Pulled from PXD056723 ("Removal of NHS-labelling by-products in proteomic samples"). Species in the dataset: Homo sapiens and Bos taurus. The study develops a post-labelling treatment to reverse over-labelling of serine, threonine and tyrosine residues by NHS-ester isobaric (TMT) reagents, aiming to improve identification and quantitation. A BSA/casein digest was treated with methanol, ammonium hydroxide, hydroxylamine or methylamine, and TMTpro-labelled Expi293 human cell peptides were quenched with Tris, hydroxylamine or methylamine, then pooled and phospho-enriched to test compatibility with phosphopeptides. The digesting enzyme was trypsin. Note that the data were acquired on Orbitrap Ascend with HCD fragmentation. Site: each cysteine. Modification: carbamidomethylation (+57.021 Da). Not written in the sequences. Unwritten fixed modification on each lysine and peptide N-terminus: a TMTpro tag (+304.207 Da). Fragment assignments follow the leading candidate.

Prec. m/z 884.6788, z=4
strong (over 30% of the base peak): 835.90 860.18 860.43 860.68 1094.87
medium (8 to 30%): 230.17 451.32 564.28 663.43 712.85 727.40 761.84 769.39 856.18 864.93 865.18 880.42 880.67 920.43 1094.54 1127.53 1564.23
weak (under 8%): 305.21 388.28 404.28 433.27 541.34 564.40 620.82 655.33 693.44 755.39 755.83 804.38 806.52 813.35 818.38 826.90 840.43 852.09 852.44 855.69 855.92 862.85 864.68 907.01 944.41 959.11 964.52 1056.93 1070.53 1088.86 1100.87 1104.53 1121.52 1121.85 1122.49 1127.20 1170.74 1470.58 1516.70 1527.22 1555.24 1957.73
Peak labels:
y(1) 451.32
y(2) 564.40
y(3) 693.44
y(4) 806.52
y(6)^2+ 663.43
y(10)^2+ 907.01
y(11)^2+ 964.52
b(1) 433.27
b(6) 920.43
b(8) 1122.49
b(11)-H3PO4^2+ 755.83
b(12)-H3PO4^2+ 813.35
b(16)-H3PO4^2+ 1056.93
precursor-H3PO4^4+ 860.18
precursor-NH3^4+ 880.42
whole tag 305.21
precursor-H3PO4^4+ iso1 860.43
precursor-H3PO4^4+ iso2 860.68
precursor-NH3^4+ iso1 880.67
Hits:
#1 QNGSNDSDRYS[Phospho]DNEEDSKIELK (80%)
#2 QNGSNDS[Phospho]DRYSDNEEDSKIELK (10%)
Observed mass: 3534.686 Da